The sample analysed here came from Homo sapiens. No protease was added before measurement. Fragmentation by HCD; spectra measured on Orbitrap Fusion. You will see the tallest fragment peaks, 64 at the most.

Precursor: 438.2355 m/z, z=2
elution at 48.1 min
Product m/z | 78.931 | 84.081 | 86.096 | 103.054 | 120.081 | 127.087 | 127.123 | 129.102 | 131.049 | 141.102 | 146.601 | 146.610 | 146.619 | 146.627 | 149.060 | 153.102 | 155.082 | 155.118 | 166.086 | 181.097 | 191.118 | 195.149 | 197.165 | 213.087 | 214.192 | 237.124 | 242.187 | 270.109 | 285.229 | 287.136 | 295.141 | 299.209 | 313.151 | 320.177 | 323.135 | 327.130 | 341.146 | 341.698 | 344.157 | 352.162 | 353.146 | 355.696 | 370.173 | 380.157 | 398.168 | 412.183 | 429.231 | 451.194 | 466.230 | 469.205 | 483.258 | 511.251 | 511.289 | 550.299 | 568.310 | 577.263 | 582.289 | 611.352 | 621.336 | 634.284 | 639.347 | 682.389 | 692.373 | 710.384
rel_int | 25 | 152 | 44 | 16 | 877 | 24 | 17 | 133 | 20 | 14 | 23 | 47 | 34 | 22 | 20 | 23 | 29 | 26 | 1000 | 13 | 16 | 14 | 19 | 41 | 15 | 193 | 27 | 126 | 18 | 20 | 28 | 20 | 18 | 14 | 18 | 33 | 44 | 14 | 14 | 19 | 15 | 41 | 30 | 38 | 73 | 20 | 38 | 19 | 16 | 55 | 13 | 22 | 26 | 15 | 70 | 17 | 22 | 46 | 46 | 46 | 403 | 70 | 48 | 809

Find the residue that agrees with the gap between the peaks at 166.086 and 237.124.
The residue mass of alanine (A) is 71.037, which matches the gap of 71.038.

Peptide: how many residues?
9 amino acid residues.

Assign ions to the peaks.
166.086 y1; 237.124 y2; 577.263 y6; 634.284 y7; 242.187 b2; 299.209 b3; 511.289 b5; 568.310 b6; 639.347 b7; 320.177 b7^2; 710.384 b8; 355.696 b8^2; 550.299 b6-H2O; 621.336 b7-H2O; 692.373 b8-H2O; 214.192 a2; 611.352 a7; 682.389 a8; 429.231 parent-H2O^2; 127.087 internal GP-CO; 155.082 internal GP; 213.087 internal PD; 270.109 internal GPD; 327.130 internal GPDG; 341.146 internal PDGA; 412.183 internal PDGAA; 84.081 imm(K-NH3); 86.096 imm(L/I); 120.081 imm(F)

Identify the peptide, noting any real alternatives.
KLGPDGAAF
P(correct): 0.99

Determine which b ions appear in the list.
b2, b3, b5, b6, b7 and b8.